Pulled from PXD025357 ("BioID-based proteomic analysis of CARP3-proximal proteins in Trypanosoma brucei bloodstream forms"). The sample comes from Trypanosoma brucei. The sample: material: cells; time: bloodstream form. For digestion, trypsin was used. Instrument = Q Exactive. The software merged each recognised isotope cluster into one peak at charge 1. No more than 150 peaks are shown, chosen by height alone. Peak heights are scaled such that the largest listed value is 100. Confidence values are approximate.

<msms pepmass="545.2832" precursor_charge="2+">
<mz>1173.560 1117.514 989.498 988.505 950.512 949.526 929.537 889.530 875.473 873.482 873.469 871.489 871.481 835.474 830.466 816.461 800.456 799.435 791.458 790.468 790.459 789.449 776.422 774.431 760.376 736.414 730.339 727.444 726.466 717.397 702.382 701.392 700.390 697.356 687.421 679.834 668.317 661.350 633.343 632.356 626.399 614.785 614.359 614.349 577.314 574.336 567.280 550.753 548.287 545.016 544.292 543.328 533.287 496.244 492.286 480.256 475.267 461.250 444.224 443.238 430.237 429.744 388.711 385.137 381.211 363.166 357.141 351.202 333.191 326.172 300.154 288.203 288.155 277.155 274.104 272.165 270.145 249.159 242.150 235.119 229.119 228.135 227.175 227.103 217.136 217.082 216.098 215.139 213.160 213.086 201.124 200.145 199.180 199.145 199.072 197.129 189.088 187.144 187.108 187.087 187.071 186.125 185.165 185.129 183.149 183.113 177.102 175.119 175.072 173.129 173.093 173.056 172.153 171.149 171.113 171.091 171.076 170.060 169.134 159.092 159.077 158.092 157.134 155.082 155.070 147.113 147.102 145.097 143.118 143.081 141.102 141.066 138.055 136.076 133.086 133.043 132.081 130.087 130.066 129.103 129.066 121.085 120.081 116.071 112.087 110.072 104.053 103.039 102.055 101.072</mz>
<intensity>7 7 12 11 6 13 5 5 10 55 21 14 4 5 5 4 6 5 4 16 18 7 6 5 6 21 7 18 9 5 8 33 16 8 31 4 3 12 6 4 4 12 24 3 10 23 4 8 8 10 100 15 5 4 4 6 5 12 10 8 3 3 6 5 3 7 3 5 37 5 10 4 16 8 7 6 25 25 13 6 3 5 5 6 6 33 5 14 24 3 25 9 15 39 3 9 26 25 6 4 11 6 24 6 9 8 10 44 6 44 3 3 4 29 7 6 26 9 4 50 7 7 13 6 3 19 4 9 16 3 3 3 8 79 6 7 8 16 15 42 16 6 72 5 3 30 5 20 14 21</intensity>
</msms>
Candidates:
1. TDGELLQWK - 99%
PTMs: none
Calculated monoisotopic mass: 1088.5502 Da
Error: +1.5 ppm
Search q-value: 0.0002
Taxon: Trypanosoma brucei
Precursor neutral mass: 1088.552 Da
Ions assigned: 147.113 y1 | 333.191 y2 | 461.250 y3 | 574.336 y4 | 687.421 y5 | 816.461 y6 | 873.482 y7 | 988.505 y8 | 217.082 b2 | 274.104 b3 | 129.103 y1-H2O | 130.087 y1-NH3 | 443.238 y3-H2O | 444.224 y3-NH3 | 799.435 y6-NH3 | 199.072 b2-H2O | 385.137 b4-H2O | 189.088 a2 | 300.154 internal GEL | 101.072 Imm-Q | 102.055 Imm-E | 159.092 Imm-W